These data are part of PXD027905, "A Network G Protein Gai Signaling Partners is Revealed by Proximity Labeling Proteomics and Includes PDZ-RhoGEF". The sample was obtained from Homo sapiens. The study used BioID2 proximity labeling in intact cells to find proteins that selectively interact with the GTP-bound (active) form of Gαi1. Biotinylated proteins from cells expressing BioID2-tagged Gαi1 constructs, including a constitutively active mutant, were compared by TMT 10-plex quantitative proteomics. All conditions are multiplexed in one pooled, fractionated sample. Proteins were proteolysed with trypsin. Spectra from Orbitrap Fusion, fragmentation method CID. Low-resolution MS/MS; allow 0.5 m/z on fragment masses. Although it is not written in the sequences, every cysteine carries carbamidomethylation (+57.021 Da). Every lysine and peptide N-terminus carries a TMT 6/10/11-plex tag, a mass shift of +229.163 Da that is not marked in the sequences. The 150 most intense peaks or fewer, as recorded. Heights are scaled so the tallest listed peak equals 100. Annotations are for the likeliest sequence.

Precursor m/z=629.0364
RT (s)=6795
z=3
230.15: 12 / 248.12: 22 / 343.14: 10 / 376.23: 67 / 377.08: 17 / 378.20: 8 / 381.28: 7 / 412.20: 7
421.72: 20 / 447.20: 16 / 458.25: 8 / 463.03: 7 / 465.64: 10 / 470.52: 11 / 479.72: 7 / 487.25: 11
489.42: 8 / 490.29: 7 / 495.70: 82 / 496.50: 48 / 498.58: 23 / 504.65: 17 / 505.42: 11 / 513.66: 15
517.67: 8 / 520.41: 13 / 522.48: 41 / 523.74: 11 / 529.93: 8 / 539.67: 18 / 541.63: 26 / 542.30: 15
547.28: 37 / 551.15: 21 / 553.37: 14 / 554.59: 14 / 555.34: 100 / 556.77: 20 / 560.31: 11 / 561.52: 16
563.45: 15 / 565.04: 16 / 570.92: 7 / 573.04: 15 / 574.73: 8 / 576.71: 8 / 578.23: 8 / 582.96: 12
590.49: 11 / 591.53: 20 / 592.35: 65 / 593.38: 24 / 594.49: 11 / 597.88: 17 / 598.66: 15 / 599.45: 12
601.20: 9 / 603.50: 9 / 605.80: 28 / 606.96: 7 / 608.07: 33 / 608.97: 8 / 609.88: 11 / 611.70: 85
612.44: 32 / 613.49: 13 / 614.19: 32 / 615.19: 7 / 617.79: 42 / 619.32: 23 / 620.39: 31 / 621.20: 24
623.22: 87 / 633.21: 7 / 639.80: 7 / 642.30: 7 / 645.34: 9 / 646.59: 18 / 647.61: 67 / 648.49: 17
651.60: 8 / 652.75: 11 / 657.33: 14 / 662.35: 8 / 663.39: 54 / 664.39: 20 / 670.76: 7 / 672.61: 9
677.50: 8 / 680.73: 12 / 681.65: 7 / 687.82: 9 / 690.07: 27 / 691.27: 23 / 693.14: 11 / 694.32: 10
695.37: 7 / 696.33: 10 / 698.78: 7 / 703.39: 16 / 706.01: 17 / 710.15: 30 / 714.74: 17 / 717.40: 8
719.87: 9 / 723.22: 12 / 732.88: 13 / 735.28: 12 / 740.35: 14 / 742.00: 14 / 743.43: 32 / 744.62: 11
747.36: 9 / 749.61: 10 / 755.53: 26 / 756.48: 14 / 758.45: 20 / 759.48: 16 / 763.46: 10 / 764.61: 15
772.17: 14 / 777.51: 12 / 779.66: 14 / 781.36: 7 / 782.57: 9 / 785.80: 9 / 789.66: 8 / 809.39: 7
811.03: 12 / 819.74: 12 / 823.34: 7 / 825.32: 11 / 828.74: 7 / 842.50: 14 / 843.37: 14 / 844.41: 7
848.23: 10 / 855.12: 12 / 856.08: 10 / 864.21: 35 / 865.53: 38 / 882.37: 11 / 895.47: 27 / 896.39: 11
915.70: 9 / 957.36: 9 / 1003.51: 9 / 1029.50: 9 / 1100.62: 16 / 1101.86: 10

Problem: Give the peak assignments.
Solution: b9²⁺ (555.34), precursor-H2O³⁺ (623.22), b10²⁺ (611.70), y1 (376.23), b11²⁺ (647.61), y3 (592.35), y4 (663.39), y8²⁺ (522.48), b5 or b13²⁺ (755.53), y3 isotope (593.38), y4 isotope (664.39), y1 isotope (377.08), b6 (842.50), b7²⁺ (470.52), b4 (642.30)

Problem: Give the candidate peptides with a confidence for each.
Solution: AFHGISPGLLASEK (0.99)